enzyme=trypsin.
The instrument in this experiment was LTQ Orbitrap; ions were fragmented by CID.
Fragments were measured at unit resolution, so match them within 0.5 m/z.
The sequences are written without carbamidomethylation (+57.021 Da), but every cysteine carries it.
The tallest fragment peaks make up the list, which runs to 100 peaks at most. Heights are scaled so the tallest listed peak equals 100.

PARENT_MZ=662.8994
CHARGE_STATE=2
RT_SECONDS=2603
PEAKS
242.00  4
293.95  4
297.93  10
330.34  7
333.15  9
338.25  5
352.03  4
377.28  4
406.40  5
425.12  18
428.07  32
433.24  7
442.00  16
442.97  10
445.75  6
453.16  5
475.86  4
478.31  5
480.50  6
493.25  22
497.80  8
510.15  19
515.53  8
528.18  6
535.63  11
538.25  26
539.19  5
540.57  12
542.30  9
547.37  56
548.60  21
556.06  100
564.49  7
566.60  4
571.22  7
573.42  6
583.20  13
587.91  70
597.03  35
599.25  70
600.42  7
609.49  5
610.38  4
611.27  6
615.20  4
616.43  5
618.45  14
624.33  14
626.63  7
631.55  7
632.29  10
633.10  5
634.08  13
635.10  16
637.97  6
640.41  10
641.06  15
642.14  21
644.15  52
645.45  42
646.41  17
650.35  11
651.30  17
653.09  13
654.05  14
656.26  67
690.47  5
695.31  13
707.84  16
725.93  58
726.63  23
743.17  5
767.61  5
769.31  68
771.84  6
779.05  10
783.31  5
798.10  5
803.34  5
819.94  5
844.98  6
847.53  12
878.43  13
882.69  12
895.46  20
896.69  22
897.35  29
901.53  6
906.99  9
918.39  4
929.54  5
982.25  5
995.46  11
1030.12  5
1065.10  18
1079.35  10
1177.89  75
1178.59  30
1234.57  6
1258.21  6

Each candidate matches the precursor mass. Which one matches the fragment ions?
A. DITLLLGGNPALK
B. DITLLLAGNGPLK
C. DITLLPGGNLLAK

A, namely DITLLLGGNPALK. Number of matched b and y ions: 17 for A, 12 for B and 12 for C.

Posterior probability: 99%
Fragment matches: y4 at 428.07, y5 at 542.30, y6 at 599.25, y7 at 656.26, y8 at 769.31, y10 at 995.46, b5 at 556.06, b8 at 783.31, b9 at 897.35, b12 at 1178.59, y2-H2O at 242.00, b4-H2O at 425.12, b5-H2O at 538.25, b6-H2O at 651.30, a5 at 528.18, precursor-H2O^2+ at 654.05, y6 13C at 600.42